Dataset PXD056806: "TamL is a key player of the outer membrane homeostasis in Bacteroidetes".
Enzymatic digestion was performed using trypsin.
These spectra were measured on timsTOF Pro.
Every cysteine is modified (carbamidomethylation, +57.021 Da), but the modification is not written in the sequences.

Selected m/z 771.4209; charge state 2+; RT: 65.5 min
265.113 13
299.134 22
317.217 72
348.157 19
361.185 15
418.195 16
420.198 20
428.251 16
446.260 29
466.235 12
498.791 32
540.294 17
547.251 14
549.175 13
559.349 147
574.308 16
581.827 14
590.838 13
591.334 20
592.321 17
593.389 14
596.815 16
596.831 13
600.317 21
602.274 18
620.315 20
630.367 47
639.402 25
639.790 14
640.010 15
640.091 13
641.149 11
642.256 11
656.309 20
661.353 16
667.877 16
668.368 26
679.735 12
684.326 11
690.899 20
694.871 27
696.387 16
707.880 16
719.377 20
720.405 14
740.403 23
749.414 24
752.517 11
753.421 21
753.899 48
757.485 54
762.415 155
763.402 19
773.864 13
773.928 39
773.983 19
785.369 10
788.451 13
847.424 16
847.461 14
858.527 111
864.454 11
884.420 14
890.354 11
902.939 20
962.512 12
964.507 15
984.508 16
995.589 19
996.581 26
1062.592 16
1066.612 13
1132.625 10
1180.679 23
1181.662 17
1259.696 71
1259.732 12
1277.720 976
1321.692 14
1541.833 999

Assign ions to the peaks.
317.217 [y(3)+] | 446.260 [y(4)+] | 559.349 [y(5)+] | 757.485 [y(7)+] | 858.527 [y(8)+] | 995.589 [y(9)+] | 1066.612 [y(10)+] | 1180.679 [y(11)+] | 590.838 [y(11)++] | 1277.720 [y(12)+] | 547.251 [b(5)+] | 785.369 [b(7)+] | 884.420 [b(8)+] | 428.251 [y(4)-H2O+] | 581.827 [y(11)-H2O++] | 1259.696 [y(12)-H2O+] | 630.367 [y(12)-H2O++] | 1321.692 [b(12)-NH3+] | 661.353 [b(12)-NH3++] | 762.415 [p-H2O++] | 1541.833 [p+] | 420.198 [internal-PNAH] | 620.315 [internal-PNAHTV]

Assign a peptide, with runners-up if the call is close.
YTPNAHTVVIELGK
Conf.: confident, 99%

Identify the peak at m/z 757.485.
m/z 757.485, ion y(7)+, the last 7 residues (VVIELGK), charge 1+.

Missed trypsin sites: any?
No site was missed.